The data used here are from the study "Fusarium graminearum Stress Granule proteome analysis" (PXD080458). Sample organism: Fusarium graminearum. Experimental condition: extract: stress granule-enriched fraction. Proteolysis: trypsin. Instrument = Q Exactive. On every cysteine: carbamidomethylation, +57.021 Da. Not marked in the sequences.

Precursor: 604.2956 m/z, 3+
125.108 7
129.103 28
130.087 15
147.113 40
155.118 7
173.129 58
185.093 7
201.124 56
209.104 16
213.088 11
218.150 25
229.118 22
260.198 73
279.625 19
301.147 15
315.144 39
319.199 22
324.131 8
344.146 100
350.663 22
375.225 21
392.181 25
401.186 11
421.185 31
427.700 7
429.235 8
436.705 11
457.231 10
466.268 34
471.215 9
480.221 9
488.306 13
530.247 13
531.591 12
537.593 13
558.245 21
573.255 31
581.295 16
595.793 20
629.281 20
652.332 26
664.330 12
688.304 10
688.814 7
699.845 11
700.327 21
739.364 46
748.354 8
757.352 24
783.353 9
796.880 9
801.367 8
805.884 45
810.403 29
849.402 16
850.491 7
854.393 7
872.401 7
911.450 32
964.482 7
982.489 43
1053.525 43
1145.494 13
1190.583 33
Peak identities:
y1	147.113
y2	218.150
y3	319.199
y4	466.268
y5	581.295
y6	652.332
y7	739.364
y8	810.403
y9	911.450
y10	982.489
y11	1053.525
y12	1190.583
y12²⁺	595.793
y13²⁺	664.330
y14²⁺	699.845
y15²⁺	757.352
y16²⁺	805.884
y16³⁺	537.593
y17²⁺	849.402
b2	201.124
y1-H2O	129.103
y1-NH3	130.087
y10-H2O	964.482
y15-H2O²⁺	748.354
y16-H2O²⁺	796.880
a2	173.129
int SP	185.093
int AH	209.104
int PD	213.088
int DAH	324.131
int PDAH	421.185
int PDAHH	558.245
int PDAHHA	629.281
Leading candidate: LSPDAHHAATASADFTAK - confident
Molecular formula: C78H119N23O27
Calculated mass: 1809.8646 Da
Precursor mass error: +0.2 ppm
Intensity explained: 59%
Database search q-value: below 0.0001
Protein: Serine-threonine kinase receptor-associated protein (FUG_LOCUS220957, A0A2H3G5K8)
Residues: 77-94
Stretches of unproven order: none